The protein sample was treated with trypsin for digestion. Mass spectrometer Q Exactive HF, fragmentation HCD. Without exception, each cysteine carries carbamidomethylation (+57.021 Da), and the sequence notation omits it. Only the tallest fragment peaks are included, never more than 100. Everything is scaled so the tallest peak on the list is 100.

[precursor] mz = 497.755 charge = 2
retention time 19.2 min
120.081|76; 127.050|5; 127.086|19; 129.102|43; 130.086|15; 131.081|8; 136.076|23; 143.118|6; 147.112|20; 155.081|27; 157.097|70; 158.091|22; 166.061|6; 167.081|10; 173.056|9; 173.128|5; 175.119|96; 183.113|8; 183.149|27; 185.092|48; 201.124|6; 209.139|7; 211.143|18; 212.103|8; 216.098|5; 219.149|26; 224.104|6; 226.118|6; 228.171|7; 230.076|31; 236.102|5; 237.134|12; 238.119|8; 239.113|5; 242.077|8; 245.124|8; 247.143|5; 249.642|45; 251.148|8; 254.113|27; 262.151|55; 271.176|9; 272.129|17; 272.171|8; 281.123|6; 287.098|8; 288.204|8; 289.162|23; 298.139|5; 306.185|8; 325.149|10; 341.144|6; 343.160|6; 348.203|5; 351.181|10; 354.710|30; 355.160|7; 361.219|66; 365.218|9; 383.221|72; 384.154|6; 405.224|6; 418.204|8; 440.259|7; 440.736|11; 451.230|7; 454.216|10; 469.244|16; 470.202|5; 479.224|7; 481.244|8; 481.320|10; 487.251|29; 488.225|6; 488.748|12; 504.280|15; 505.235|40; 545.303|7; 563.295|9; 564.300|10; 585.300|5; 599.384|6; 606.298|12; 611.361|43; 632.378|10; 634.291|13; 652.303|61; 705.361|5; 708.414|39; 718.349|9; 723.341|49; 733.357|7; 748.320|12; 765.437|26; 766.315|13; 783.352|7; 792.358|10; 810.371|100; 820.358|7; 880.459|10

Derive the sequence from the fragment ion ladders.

For the precursor at m/z 497.755 in charge state 2+, the neutral mass is 993.495 Da.

In the y series, reading runs from the C-terminus and begins at water plus a proton (19.018):
y1 175.119: +156.101 = R
y2 262.151: +87.032 = S
y3 361.219: +99.068 = V
y5 611.361: +250.142 = a gap, perhaps H + L/I
y6 708.414: +97.053 = P
y7 765.437: +57.023 = G
y8 880.459: +115.022 = D
MH+ exceeds the last y ion by 114.04, corresponding to perhaps N, or G + G

b ions read from the N-terminal end; the starting point is a proton (1.007):
b ion 230.076: +229.069 = a gap, perhaps D + N
b ion 287.098: +57.022 = G
b ion 384.154: +97.056 = P
b ion 634.291: +250.137 = a gap, perhaps H + L/I
b ion 733.357: +99.066 = V
MH+ minus water minus the last b ion: 243.14 = a gap, perhaps D + K, or R + S

The steps fix [114.04]DGP[250.137]VSR, where a mass stands for residues that they leave open.

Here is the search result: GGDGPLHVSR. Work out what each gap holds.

GG accounts for the 114.04 gap (calc. 114.043).
LH accounts for the 250.137 gap (calc. 250.143).
Peptide mass: 993.499 Da (calculated).

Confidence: very strong, 99%
Ions assigned: y1-NH3 158.09; y1 175.12; b3 230.08; y2-NH3 245.12; y2 262.15; b4 287.10; y5++ 306.19; PLH internal 348.20; y6++ 354.71; y3 361.22; y7++ 383.22; b5 384.15; GPLH internal 405.22; y8++ 440.74; y9++ 469.24; b6-H2O 479.22; precursor-H2O++ 488.75; a7 606.30; y5 611.36; b7 634.29; y6 708.41; b8 733.36; y7 765.44; y8 880.46